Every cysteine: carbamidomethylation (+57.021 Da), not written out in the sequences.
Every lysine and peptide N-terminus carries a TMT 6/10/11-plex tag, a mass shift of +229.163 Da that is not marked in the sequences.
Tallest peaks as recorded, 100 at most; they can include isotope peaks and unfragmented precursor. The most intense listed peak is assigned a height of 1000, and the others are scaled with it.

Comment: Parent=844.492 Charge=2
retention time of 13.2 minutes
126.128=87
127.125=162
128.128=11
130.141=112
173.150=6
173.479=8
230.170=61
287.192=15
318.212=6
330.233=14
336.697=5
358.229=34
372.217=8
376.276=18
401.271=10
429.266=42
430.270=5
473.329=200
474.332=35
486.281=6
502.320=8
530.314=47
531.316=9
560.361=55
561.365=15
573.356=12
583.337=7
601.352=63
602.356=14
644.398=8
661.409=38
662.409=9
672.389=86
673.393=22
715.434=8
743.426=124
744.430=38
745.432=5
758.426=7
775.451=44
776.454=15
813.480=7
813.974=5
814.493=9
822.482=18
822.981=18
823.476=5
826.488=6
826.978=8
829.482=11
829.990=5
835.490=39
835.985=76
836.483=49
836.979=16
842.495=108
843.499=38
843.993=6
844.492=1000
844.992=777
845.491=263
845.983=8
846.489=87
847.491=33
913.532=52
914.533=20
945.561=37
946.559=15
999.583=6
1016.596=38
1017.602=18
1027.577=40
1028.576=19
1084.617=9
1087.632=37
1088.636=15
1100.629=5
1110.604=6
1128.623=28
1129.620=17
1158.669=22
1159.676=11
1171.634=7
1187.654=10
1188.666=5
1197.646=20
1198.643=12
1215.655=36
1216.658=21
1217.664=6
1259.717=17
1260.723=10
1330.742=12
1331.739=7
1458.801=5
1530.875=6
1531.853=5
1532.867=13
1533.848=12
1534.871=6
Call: GAATAAAVANTSPK
Assignment confidence: confident, 99%
Explained intensity: 93%; Residues whose order the peaks leave open: none
Labelled peaks: 376.276 is y1, 473.329 is y2, 560.361 is y3, 661.409 is y4, 775.451 is y5, 945.561 is y7, 1016.596 is y8, 1087.632 is y9, 1158.669 is y10, 1259.717 is y11, 287.192 is b1, 358.229 is b2, 429.266 is b3, 530.314 is b4, 601.352 is b5, 672.389 is b6, 743.426 is b7, 842.495 is b8, 913.532 is b9, 1027.577 is b10, 1128.623 is b11, 1215.655 is b12, 758.426 is y5-NH3, 583.337 is b5-H2O, 1110.604 is b11-H2O, 1197.646 is b12-H2O, 330.233 is a2, 401.271 is a3, 502.320 is a4, 573.356 is a5, 644.398 is a6, 715.434 is a7, 999.583 is a10, 1100.629 is a11, 1187.654 is a12, 835.490 is precursor-H2O++, 835.985 is precursor-NH3++, 844.492 is precursor++, 230.170 is tag ion, 126.128 is reporter ion, 127.125 is reporter ion, 128.128 is reporter ion, 130.141 is reporter ion, 430.270 is b3 isotope, 474.332 is y2 isotope, 531.316 is b4 isotope, 561.365 is y3 isotope, 602.356 is b5 isotope, 662.409 is y4 isotope, 673.393 is b6 isotope, 744.430 is b7 isotope, 745.432 is b7 2nd isotope, 776.454 is y5 isotope, 836.483 is precursor-NH3++ isotope, 836.979 is precursor-NH3++ 2nd isotope, 843.499 is b8 isotope, 844.992 is precursor++ isotope, 845.491 is precursor++ 2nd isotope, 914.533 is b9 isotope, 946.559 is y7 isotope, 1017.602 is y8 isotope, 1028.576 is b10 isotope, 1088.636 is y9 isotope, 1129.620 is b11 isotope, 1159.676 is y10 isotope, 1188.666 is a12 isotope, 1198.643 is b12-H2O isotope, 1216.658 is b12 isotope, 1217.664 is b12 2nd isotope, 1260.723 is y11 isotope

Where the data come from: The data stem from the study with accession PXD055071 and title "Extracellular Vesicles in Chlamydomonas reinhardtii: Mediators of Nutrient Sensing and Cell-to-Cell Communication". Species of origin: Chlamydomonas reinhardtii. The sample: material: extracellular vesicles from culture medium. The sample was digested using trypsin. The peptide ions were fragmented by HCD; the mass spectrometer was Orbitrap Fusion.